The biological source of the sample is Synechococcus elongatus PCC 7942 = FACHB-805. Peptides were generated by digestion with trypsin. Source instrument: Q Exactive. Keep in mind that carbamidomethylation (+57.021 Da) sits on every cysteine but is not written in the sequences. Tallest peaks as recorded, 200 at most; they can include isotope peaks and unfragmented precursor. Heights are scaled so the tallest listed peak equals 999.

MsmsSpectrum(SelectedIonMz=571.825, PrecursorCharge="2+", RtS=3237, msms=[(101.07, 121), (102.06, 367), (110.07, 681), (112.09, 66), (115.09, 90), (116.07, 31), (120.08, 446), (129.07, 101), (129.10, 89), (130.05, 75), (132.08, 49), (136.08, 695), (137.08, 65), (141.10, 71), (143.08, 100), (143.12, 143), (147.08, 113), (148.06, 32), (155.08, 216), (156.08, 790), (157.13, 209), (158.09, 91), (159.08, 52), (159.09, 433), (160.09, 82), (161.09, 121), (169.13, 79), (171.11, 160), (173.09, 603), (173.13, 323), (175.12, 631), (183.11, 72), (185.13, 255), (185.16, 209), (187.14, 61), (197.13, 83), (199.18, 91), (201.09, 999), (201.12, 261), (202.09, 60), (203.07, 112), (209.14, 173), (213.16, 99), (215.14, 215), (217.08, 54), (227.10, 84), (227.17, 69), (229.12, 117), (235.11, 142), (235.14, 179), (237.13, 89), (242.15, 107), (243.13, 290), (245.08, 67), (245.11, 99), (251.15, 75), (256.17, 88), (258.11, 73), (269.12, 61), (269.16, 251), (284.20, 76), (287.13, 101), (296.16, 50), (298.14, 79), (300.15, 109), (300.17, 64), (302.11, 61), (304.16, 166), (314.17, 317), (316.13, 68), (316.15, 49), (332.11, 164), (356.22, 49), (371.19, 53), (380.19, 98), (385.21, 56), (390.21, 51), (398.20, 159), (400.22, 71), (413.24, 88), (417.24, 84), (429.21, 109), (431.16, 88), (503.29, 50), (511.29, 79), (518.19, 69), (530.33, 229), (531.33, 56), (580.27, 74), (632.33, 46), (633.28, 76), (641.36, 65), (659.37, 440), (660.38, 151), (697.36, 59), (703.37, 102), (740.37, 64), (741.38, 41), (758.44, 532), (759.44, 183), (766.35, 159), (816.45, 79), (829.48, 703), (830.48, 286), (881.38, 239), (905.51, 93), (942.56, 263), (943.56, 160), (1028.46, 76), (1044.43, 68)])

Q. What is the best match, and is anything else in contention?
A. AEIAVELLER (very strong)

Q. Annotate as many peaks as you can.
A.
- b2, 201.09
- y7, 829.48
- y1, 175.12
- a2, 173.09
- y6, 758.44
- y5, 659.37
- E immonium, 102.06
- b3, 314.17
- y7 M+1, 830.48
- y8, 942.56
- y4, 530.33
- y6 M+1, 759.44
- y2, 304.16
- y8 M+1, 943.56
- y5 M+1, 660.38
- AVE internal, 300.15
- y2-NH3, 287.13
- y1-NH3, 158.09
- EIAV internal, 413.24
- y3, 417.24
- IAV internal, 284.20
- y3-NH3, 400.22
- R-NH3 immonium, 112.09
- y5-H2O, 641.36
- b2 M+1, 202.09
- y4 M+1, 531.33
- b4, 385.21
- b3-H2O, 296.16
- ELL internal, 356.22

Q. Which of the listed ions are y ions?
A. y1, y2, y3, y4, y5, y6, y7 and y8.

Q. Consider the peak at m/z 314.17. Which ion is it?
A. The peak at m/z 314.17 is assigned to b3, which represents the first 3 residues (AEI), charge 1+.

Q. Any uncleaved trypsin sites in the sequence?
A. There are none.

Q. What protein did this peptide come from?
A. 5'-nucleotidase SurE (surE, Q31LH6), residues 143 to 152.